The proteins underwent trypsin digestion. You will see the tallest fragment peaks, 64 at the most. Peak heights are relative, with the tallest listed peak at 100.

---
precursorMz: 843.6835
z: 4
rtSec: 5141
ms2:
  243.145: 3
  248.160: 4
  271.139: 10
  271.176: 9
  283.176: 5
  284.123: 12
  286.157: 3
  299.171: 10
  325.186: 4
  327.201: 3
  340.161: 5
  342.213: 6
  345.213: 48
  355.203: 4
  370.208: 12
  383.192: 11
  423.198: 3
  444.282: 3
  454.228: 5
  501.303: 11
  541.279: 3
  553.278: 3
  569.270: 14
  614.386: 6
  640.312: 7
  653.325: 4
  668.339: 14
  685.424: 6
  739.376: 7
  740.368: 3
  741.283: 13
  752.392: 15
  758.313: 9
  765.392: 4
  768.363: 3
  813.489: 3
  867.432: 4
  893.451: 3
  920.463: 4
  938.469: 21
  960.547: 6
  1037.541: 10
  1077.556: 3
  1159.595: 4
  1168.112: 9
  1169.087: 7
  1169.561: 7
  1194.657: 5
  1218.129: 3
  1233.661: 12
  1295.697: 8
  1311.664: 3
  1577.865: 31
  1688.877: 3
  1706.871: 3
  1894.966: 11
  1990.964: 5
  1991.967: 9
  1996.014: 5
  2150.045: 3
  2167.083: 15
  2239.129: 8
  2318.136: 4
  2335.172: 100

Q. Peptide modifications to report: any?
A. No modifications to list.

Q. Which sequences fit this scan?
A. AGAVAPADVWVPAGNTGMEPGKTSFFQALGVPTK 0.99

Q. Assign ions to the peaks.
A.
248.160 → y2
271.176 → a4
283.176 → internal PGK
284.123 → internal PAD
286.157 → internal VW
299.171 → b4
325.186 → internal VPAG
327.201 → y3-H2O
340.161 → internal PAGN
342.213 → a5
345.213 → y3
370.208 → b5
383.192 → internal PADV
444.282 → y4
501.303 → y5
569.270 → internal PADVW
614.386 → y6
653.325 → b8
668.339 → internal PADVWV
685.424 → y7
752.392 → b9
813.489 → y8
920.463 → b10-H2O
938.469 → b10
960.547 → y9
1037.541 → b11
1194.657 → y11
1295.697 → y12
1577.865 → y15
1894.966 → y18
1996.014 → y19
2150.045 → y21-NH3
2167.083 → y21
2318.136 → y23-NH3
2335.172 → y23

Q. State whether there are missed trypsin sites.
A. Missed cleavages: 1; C-terminal to K22.

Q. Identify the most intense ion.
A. That peak, m/z 2335.172, is y23: the last 23 residues (PAGNTGMEPGKTSFFQALGVPTK), charge 1+.